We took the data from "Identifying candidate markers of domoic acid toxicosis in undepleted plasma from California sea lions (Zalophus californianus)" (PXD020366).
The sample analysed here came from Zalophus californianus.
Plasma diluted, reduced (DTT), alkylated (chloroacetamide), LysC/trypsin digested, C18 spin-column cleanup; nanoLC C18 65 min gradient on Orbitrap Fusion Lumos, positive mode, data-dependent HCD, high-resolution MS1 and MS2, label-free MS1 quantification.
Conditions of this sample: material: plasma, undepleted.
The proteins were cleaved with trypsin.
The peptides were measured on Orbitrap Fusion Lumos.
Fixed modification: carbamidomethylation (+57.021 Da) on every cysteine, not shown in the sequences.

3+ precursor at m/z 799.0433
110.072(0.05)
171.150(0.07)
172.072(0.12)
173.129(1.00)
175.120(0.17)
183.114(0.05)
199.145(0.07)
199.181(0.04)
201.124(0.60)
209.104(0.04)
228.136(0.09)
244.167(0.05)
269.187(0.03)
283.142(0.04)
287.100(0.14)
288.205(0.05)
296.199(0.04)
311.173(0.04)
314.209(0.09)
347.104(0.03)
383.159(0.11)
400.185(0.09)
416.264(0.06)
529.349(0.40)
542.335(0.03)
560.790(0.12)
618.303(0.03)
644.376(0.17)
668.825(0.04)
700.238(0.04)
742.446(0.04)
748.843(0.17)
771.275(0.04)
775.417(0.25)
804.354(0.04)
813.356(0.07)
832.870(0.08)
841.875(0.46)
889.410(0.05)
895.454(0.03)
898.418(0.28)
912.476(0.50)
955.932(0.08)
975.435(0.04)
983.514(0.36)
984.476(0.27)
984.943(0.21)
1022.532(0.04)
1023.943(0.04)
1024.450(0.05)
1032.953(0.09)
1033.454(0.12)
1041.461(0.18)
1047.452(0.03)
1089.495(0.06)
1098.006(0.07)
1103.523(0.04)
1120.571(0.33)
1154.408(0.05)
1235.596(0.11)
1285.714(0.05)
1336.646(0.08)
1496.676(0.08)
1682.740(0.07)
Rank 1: SLLNGDIGECTDHAHMDLQLR
Assignment confidence: 0.99
Monoisotopic mass: 2394.1056 Da
Bonds covered: 17 of 20
Protein match: Thiol proteinase inhibitor (KNG1, A0A6J2CFX9)
Residues: 219-239
Precursor neutral mass: 2394.108 Da
Fragment annotation:
110.072(0.05) = imm H
171.150(0.07) = ?
172.072(0.12) = int(NG)
173.129(1.00) = a2
175.120(0.17) = y1
183.114(0.05) = b2-H2O
199.145(0.07) = ?
199.181(0.04) = ?
201.124(0.60) = b2
209.104(0.04) = int(HA)
228.136(0.09) = int(LN)
244.167(0.05) = ?
269.187(0.03) = ?
283.142(0.04) = ?
287.100(0.14) = int(NGD)
288.205(0.05) = y2
296.199(0.04) = b3-H2O
311.173(0.04) = ?
314.209(0.09) = b3
347.104(0.03) = int(GEC)
383.159(0.11) = ?
400.185(0.09) = int(LNGD)
416.264(0.06) = y3
529.349(0.40) = y4
542.335(0.03) = ?
560.790(0.12) = y9++
618.303(0.03) = y10++
644.376(0.17) = y5
668.825(0.04) = y11++
700.238(0.04) = ?
742.446(0.04) = ?
748.843(0.17) = y12++
771.275(0.04) = ?
775.417(0.25) = y6
804.354(0.04) = y13-H2O++
813.356(0.07) = ?
832.870(0.08) = y14-H2O++
841.875(0.46) = y14++
889.410(0.05) = y15-H2O++
895.454(0.03) = y7-NH3
898.418(0.28) = y15++
912.476(0.50) = y7
955.932(0.08) = y16++
975.435(0.04) = y17-H2O++
983.514(0.36) = y8
984.476(0.27) = ?
984.943(0.21) = ?
1022.532(0.04) = ?
1023.943(0.04) = ?
1024.450(0.05) = ?
1032.953(0.09) = y18-NH3++
1033.454(0.12) = y18-NH3++ iso1
1041.461(0.18) = y18++
1047.452(0.03) = ?
1089.495(0.06) = y19-NH3++
1098.006(0.07) = y19++
1103.523(0.04) = ?
1120.571(0.33) = y9
1154.408(0.05) = ?
1235.596(0.11) = y10
1285.714(0.05) = ?
1336.646(0.08) = y11
1496.676(0.08) = y12
1682.740(0.07) = y14